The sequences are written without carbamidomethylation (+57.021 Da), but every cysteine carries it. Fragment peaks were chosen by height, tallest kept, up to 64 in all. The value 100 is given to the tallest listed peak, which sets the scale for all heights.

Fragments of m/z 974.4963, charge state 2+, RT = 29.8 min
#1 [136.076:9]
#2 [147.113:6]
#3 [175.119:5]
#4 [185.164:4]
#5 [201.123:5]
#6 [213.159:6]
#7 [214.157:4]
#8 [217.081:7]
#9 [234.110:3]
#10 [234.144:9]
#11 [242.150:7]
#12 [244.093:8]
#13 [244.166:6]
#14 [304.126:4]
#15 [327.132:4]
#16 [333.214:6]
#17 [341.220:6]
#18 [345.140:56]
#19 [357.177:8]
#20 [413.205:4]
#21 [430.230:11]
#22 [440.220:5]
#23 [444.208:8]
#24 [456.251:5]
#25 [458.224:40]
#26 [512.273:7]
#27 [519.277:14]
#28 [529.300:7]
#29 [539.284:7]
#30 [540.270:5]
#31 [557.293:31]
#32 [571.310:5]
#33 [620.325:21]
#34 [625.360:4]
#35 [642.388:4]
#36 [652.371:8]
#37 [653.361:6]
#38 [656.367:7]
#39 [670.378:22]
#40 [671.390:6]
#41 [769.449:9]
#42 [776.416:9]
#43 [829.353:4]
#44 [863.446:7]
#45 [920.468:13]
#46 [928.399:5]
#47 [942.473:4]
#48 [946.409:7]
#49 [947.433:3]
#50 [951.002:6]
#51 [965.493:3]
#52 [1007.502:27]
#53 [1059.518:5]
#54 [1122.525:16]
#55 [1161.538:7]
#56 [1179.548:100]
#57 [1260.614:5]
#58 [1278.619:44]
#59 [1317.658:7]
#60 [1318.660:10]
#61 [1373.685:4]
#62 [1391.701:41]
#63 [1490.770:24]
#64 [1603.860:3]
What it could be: {"TDQIVLVGDSGSGVTGEVSK": "99%"}
Formula: C81H138N22O33
Calculated mass: 1946.9797 Da
Error: -0.8 ppm
Matched intensity: 82%
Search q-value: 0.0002
Measured neutral mass: 1946.978 Da
Order taken from the database: T1-D2, G13-V14, G16-E17
Peak labels:
147.113  y1
185.164  IV-CO internal
201.123  VT internal
213.159  IV internal
214.157  QI-CO internal
217.081  b2
234.144  y2
242.150  QI internal
244.093  DQ internal
327.132  b3-H2O
333.214  y3
341.220  QIV internal
345.140  b3
357.177  DQI internal
430.230  a4
458.224  b4
519.277  y5
529.300  a5
539.284  b5-H2O
540.270  b5-NH3
557.293  b5
620.325  y6
652.371  b6-H2O
670.378  b6
769.449  b7
776.416  y8
863.446  y9
920.468  y10
965.493  precursor-H2O(2+)
1007.502  y11
1122.525  y12
1161.538  y13-H2O
1179.548  y13
1260.614  y14-H2O
1278.619  y14
1373.685  y15-H2O
1391.701  y15
1490.770  y16
1603.860  y17

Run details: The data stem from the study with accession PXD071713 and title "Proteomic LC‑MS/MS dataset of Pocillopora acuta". The biological material was derived from Pocillopora acuta. Experimental condition: material: whole larvae (pool of 10); time: stage 4 settler. Cleaved with trypsin. Which instrument and fragmentation? Q Exactive HF and HCD.